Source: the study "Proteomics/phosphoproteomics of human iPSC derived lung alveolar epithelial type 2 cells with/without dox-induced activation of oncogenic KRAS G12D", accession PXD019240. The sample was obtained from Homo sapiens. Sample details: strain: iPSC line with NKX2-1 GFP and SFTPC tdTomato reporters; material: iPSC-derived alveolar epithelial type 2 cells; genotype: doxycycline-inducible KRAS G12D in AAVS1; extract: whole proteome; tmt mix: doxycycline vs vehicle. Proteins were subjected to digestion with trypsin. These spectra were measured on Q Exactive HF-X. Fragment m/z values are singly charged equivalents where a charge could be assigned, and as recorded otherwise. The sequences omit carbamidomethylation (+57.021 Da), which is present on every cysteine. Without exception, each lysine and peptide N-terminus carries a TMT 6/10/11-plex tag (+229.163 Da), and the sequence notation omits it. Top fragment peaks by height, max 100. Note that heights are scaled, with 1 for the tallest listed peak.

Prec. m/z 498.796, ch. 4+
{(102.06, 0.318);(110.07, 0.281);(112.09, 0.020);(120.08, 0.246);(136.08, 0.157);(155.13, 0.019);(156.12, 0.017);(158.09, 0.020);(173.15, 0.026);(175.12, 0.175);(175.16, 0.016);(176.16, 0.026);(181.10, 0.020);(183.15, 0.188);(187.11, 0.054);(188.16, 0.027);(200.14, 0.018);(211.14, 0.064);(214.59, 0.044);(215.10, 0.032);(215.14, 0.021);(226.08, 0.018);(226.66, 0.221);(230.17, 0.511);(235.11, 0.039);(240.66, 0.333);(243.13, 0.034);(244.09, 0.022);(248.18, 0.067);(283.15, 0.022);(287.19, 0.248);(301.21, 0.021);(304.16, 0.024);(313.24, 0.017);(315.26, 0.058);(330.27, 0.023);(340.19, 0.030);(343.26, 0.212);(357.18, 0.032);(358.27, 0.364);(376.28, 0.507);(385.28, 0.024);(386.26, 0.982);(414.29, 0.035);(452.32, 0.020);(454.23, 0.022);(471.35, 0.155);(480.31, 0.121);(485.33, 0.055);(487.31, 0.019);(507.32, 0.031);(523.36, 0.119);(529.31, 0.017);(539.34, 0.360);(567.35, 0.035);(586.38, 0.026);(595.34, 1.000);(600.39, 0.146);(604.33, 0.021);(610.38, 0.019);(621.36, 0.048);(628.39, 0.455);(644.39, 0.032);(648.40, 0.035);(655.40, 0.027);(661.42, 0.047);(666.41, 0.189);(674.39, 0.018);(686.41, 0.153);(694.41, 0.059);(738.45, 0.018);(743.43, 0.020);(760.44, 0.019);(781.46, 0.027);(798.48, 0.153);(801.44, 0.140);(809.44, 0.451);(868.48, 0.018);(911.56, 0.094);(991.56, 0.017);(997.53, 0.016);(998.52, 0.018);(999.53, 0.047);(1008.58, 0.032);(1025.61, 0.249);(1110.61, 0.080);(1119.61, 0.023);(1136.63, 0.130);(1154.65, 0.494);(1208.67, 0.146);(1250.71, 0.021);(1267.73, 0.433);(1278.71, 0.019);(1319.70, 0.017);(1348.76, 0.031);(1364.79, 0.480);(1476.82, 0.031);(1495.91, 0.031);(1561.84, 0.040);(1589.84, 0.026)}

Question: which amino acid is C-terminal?
R = arginine.

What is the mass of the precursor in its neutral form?
That works out to 1991.155 Da: (m/z − 1.00728) × 4.

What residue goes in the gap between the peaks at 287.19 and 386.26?
The separation is 99.07, consistent with valine (V) at residue mass 99.07.

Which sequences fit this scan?
GVLEPLENLHKER 0.99

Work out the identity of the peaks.
102.06 imm(E), 110.07 imm(H), 112.09 imm(R-NH3), 158.09 y1-NH3, 175.12 y1, 183.15 int. PL-CO, 211.14 int. PL, 215.14 int. LE-CO, 226.08 int. EN-H2O, 230.17 tag ion, 243.13 int. LE, 244.09 int. EN, 287.19 b1, 304.16 y2, 340.19 int. LEP, 357.18 int. LEN, 358.27 a2, 386.26 b2, 454.23 int. PLEN, 471.35 a3, 487.31 int. KE, 600.39 a4, 610.38 b4-H2O, 628.39 b4, 644.39 y3-NH3, 661.42 y3, 781.46 y4-NH3, 798.48 y4, 911.56 y5, 1008.58 y6-NH3, 1025.61 y6, 1136.63 y7-H2O, 1154.65 y7, 1250.71 y8-NH3, 1267.73 y8, 1364.79 y9

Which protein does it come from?
Protein TANC2 (TANC2, Q9HCD6), residues 518 to 530.